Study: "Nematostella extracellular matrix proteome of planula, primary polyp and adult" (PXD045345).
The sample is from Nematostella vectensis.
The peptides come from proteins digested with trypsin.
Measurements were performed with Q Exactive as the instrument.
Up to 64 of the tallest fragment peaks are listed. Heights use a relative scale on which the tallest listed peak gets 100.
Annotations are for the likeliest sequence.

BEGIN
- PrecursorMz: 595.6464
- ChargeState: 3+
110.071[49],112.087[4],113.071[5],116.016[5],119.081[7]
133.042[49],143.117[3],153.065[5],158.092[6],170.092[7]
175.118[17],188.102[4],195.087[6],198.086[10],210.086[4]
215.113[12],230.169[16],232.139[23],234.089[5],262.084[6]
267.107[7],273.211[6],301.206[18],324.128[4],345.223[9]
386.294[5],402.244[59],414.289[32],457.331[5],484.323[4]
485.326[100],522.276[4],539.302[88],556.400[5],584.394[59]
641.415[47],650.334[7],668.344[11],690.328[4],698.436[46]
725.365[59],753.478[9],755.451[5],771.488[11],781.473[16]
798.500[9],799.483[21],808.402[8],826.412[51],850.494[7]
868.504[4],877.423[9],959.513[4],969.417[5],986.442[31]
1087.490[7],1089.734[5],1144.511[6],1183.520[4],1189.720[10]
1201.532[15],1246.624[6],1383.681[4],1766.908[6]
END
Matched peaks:
ion	m/z
y1 +R	175.118
y2 +G	232.139
y3 +I	345.223
y4 +G	402.244
y5 +H	539.302
y6 +E	668.344
y7 +G	725.365
y8 +T	826.412
y9 +C(cam)	986.442
y10 +T	1087.490
y11 +G	1144.511
y12 +G	1201.532
b1 +(tmt)-A	301.206
b2 +L	414.289
b3 +A	485.326
b4 +V	584.394
b5 +G	641.415
b6 +G	698.436
b7 +T	799.483
b8 +C(cam)	959.513
b11 +TGE	1246.624
b12 +H	1383.681
y1-NH3	158.092
y2-NH3	215.113
y5-NH3	522.276
y6-H2O	650.334
y8-H2O	808.402
y9-NH3	969.417
y12-H2O	1183.520
b7-H2O	781.473
a1	273.211
a2	386.294
a3	457.331
a4	556.400
a7	771.488
int(HG)	195.087
int(TC(cam)-CO)	234.089
int(TC(cam))	262.084
int(EH)	267.107
int(GEH)	324.128
imm. H	110.071
imm. R-NH3	112.087
imm. C(cam)	133.042
intact tag	230.169
Peptide: (tmt)-ALAVGGTC(cam)TGEHGIGR
Confidence in the match: 99%
Other possibilities: -
PTMs: a TMT 6/10/11-plex tag on the N-terminus and carbamidomethylation on C8
Explained intensity: 89%
Organism: Nematostella vectensis
Precursor neutral mass: 1783.917 Da